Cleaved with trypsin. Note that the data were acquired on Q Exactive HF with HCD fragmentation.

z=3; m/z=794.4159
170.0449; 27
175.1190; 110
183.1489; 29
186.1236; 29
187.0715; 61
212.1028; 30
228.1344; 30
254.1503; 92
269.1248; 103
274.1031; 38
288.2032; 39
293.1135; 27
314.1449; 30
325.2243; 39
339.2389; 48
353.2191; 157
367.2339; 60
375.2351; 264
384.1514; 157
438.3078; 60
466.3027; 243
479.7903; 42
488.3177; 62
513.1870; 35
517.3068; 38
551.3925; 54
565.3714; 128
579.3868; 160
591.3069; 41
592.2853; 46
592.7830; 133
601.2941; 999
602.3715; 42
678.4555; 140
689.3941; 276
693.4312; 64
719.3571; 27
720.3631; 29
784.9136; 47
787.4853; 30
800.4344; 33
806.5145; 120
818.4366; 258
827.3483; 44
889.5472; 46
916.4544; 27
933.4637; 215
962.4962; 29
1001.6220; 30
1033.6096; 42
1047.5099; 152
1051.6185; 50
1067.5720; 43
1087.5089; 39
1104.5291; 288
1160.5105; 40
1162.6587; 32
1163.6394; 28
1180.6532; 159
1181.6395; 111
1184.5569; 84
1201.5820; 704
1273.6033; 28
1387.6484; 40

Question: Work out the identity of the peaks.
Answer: 175.12: y1; 288.20: y2; 375.24: y3; 488.32: y4; 689.39: y6; 818.44: y7; 933.46: y8; 1047.51: y9; 1104.53: y10; 1201.58: y11; 601.29: y11^2; 1387.65: y13; 367.23: b4; 466.30: b5; 579.39: b6; 678.46: b7; 806.51: b8; 1051.62: b11; 1180.65: b12; 800.43: y7-H2O; 1087.51: y10-NH3; 1184.56: y11-NH3; 592.29: y11-H2O^2; 592.78: y11-NH3^2; 889.55: b9-H2O; 1033.61: b11-H2O; 1163.64: b12-NH3; 183.15: a2; 339.24: a4; 438.31: a5; 551.39: a6; 187.07: internal-GE; 228.13: internal-VQ; 254.15: internal-PGV; 269.12: internal-PGN; 274.10: internal-SGE; 353.22: internal-PGVV; 384.15: internal-PGND; 565.37: internal-PGVVIV

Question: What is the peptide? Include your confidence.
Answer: LPGVVIVQTSGEPGNDESNISIR (firm)

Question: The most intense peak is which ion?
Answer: m/z 601.2941 represents y11^2, namely the last 11 residues (PGNDESNISIR), charge 2+.

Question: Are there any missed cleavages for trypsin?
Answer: No missed sites.

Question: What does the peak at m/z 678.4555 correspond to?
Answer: The peak at m/z 678.4555 comes from b7, that is, the first 7 residues (LPGVVIV), charge 1+.

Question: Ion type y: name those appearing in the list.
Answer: y1, y2, y3, y4, y6, y7, y8, y9, y10, y11 and y13.